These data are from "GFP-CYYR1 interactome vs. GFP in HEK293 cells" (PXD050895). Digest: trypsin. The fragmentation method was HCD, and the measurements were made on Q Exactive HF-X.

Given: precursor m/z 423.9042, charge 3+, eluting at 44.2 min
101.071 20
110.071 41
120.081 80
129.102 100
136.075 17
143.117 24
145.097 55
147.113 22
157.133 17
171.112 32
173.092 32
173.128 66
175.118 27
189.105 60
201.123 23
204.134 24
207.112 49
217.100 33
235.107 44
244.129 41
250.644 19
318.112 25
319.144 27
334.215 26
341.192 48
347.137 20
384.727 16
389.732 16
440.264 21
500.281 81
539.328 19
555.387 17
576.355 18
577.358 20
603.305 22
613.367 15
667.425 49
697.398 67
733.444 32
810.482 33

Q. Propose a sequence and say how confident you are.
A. LCSGVLGTVVHGK [firm]

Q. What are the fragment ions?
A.
110.07 → immonium H
129.10 → y1-H2O
147.11 → y1
189.11 → a2
204.13 → y2
217.10 → b2
244.13 → int. SGV
341.19 → y3
347.14 → int. CSGV
440.26 → y4
539.33 → y5
697.40 → y7
810.48 → y8

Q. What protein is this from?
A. Mitochondrial carrier homolog 2 (MTCH2, Q9Y6C9), residues 78 to 90.

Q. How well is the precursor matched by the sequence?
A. Computed m/z 423.9043, giving -0.3 ppm error.

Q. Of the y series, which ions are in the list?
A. y1, y2, y3, y4, y5, y7 and y8.